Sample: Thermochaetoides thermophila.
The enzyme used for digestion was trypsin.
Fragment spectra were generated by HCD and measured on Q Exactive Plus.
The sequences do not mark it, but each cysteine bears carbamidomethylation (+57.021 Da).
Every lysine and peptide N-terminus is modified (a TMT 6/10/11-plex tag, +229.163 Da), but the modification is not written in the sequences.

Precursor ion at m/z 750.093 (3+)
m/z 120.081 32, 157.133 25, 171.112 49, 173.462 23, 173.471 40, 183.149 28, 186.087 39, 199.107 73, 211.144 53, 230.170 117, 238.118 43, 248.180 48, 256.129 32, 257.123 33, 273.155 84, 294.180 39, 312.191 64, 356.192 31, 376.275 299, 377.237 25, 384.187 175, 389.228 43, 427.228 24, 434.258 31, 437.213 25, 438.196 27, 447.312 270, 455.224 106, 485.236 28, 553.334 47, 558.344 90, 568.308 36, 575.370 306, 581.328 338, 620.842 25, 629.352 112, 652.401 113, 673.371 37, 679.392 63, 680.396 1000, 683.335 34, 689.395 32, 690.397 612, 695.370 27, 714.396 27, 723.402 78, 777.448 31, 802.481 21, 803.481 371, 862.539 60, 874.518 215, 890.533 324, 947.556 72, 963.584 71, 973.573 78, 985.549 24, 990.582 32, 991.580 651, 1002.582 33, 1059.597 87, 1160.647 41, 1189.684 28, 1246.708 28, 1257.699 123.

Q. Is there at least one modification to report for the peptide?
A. No modifications to list.

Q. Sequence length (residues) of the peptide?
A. 17 residues in total.

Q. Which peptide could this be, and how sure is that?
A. FGFVPLTPTGQAIDQAK [confident]

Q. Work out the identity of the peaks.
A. 120.081: Imm-F, 171.112: int TP-CO, 183.149: int PL-CO, 186.087: int GQ, 199.107: int TP, 211.144: int PL, 230.170: tag ion, 238.118: int PTG-H2O, 256.129: int PTG, 257.123: int GQA, 294.180: int PLT-H2O, 312.191: int PLT, 376.275: y(1), 377.237: b(1), 384.187: int PTGQ, 434.258: b(2), 447.312: y(2), 455.224: int PTGQA, 553.334: a(3), 558.344: y(3)-NH3, 568.308: int PTGQAI, 575.370: y(3), 581.328: b(3), 620.842: y(10)-NH3²⁺, 629.352: y(10)²⁺, 652.401: a(4), 673.371: y(4)-NH3, 680.396: b(4), 690.397: y(4), 777.448: b(5), 803.481: y(5), 862.539: a(6), 874.518: y(6), 890.533: b(6), 963.584: a(7), 973.573: b(7)-H2O, 985.549: y(7)-NH3, 991.580: b(7), 1002.582: y(7), 1059.597: y(8), 1160.647: y(9), 1189.684: b(9), 1246.708: b(10), 1257.699: y(10)

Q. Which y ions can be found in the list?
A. y1, y2, y3, y4, y5, y6, y7, y8, y9 and y10.